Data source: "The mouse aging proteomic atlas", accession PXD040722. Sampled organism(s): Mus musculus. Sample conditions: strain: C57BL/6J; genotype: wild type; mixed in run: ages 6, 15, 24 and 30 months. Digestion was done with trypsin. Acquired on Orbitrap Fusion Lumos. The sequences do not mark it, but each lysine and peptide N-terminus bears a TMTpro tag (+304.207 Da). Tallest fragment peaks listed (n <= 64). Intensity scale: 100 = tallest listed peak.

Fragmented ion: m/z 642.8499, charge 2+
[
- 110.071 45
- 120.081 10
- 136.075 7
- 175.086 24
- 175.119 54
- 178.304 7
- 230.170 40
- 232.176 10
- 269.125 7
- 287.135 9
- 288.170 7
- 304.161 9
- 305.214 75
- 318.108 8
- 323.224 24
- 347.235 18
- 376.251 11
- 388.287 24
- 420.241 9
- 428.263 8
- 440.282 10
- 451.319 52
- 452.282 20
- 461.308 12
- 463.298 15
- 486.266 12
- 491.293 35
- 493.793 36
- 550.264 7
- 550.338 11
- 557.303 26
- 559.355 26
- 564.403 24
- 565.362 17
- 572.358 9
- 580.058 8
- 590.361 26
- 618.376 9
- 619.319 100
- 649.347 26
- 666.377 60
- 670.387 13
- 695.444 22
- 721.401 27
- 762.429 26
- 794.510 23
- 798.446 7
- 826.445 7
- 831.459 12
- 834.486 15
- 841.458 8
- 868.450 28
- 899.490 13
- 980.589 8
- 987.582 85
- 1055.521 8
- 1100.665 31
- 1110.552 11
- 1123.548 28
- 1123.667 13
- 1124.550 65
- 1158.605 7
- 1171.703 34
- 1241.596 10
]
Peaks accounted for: Imm-F at 120.081; y1 at 175.119; y2-NH3 at 287.135; y2 at 304.161; whole tag at 305.214; b1 at 452.282; y4 at 619.319; b3 at 666.377; b4 at 868.450
Possible peptides:
1) FVDW[Oxidation]IER, 90%
PTMs: oxidation on W4
Formula: C54[13C]7H90N12[15N]2O16
Precursor error: +1.4 ppm
Cleavages seen: 5 of 6
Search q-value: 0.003
Organism: Mus musculus
Measured neutral mass: 1283.685 Da
Order not shown by the fragments: V2-D3